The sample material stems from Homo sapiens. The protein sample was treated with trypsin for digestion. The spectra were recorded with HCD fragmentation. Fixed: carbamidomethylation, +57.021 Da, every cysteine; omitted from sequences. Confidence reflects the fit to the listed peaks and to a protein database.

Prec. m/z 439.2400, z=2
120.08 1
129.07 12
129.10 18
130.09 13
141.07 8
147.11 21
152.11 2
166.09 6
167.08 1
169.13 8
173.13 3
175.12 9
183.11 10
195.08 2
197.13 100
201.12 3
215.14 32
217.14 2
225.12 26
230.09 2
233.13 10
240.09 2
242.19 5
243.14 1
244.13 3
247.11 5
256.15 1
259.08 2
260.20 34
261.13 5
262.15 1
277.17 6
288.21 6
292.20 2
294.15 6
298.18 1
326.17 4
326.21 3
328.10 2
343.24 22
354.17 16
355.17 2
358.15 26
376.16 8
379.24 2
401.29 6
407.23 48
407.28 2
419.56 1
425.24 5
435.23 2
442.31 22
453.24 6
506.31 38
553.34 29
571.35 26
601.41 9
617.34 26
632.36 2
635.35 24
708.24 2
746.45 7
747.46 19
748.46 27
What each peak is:
147.11 → y1 +K
260.20 → y2 +L
407.23 → y3 +M(ox)
506.31 → y4 +V
635.35 → y5 +E
243.14 → b2 +EL
129.10 → y1-H2O
130.09 → y1-NH3
242.19 → y2-H2O
343.24 → y3-CH4SO
442.31 → y4-CH4SO
571.35 → y5-CH4SO
617.34 → y5-H2O
225.12 → b2-H2O
354.17 → b3-H2O
453.24 → b4-H2O
215.14 → a2
358.15 → int EVM(ox)-H2O
376.16 → int EVM(ox)
Possible peptides:
* ELEVM(ox)LK - confident
Mods: oxidation on M5
Backbone bonds with an ion: 5 of 6
Source protein: Coiled-coil domain-containing protein 180 (CCDC180, Q9P1Z9)
Protein positions: 381-387
Taxon: Homo sapiens
Observed mass: 876.465 Da
Order taken from the database: E1-L2